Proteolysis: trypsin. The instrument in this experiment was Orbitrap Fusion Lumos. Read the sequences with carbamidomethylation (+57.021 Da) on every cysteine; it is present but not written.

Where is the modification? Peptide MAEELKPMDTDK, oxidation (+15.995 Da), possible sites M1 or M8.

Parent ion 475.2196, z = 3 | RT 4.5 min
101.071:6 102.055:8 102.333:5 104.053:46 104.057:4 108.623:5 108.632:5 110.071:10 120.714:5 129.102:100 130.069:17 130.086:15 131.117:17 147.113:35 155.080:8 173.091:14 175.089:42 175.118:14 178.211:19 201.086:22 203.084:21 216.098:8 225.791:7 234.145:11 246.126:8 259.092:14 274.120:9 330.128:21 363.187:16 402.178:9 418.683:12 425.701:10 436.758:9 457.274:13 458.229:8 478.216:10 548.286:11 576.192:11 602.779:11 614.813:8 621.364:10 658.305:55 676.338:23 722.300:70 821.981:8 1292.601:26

A modification at M8 accounts for b2+ at 203.084, y6+ at 722.300 and y11+ at 1292.601, whereas one at M1 does not. M8 carries the modification: MAEELKPM(ox)DTDK.

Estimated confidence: confident
Fragment annotation: {"102.055": "imm E", "104.053": "imm M", "129.102": "y1-H2O+", "130.086": "y1-NH3+", "147.113": "y1+", "173.091": "y3-H2O++", "175.089": "a2+", "203.084": "b2+", "330.128": "internal AEE", "363.187": "y3+", "425.701": "y7++", "478.216": "y4+", "576.192": "internal PM(ox)DTD", "658.305": "y6-CH4SO+", "722.300": "y6+", "1292.601": "y11+"}